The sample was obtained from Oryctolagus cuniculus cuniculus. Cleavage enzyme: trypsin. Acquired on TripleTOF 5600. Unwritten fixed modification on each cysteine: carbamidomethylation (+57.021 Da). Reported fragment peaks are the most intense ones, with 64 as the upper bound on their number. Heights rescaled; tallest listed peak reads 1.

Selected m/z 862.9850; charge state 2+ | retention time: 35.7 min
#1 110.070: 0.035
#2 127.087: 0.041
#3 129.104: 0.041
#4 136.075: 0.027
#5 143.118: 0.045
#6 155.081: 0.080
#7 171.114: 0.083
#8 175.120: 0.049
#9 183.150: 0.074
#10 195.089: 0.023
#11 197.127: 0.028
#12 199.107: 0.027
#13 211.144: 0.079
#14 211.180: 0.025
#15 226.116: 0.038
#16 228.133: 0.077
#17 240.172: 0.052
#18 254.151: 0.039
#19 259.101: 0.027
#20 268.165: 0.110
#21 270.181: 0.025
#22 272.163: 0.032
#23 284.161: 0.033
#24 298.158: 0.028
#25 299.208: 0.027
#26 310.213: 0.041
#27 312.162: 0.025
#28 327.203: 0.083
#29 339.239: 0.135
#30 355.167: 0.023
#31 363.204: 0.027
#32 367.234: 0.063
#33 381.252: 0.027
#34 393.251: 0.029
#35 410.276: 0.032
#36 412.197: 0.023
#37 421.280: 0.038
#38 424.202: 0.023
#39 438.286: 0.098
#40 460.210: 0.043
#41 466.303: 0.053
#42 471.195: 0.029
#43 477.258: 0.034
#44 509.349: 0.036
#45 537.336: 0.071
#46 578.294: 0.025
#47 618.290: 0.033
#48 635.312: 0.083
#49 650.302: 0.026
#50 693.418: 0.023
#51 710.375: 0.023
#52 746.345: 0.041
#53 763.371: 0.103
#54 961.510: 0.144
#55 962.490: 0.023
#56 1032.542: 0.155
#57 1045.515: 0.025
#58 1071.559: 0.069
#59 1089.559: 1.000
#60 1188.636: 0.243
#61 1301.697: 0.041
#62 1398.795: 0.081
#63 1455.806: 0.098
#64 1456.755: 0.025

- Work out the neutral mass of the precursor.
  Take the m/z, subtract 1.00728, multiply what remains by 2, and you get 1723.955 Da.

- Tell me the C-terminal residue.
  Arginine (R).

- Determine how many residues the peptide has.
  18 amino acid residues.

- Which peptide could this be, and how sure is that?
  AVVGPLVGAVVQGTNSTR
Est. probability: 0.99

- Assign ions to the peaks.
  int GP-CO = 127.087 | a2 = 143.118 | int GP = 155.081 | b2 = 171.114 | y1 = 175.120 | int PL-CO = 183.150 | int PL = 211.144 | int VQ = 228.133 | int VGP = 254.151 | int GPL = 268.165 | b3 = 270.181 | a4 = 299.208 | int PLV = 310.213 | b4 = 327.203 | y3 = 363.204 | int VGPL = 367.234 | y4-NH3 = 460.210 | a6 = 509.349 | b6 = 537.336 | y5 = 578.294 | y6-NH3 = 618.290 | y6 = 635.312 | b8 = 693.418 | y7-NH3 = 746.345 | y7 = 763.371 | y9 = 961.510 | y10 = 1032.542 | y11-H2O = 1071.559 | y11 = 1089.559 | y12 = 1188.636 | y13 = 1301.697 | y14 = 1398.795 | y15 = 1455.806

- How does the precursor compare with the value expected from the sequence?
  The calculated m/z equals 862.9863; accordingly, the error equals -1.5 ppm.

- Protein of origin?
  Probable glycerol kinase (GK2, G1TRC4), residues 7 to 24.

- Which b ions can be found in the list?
  b2, b3, b4, b6 and b8.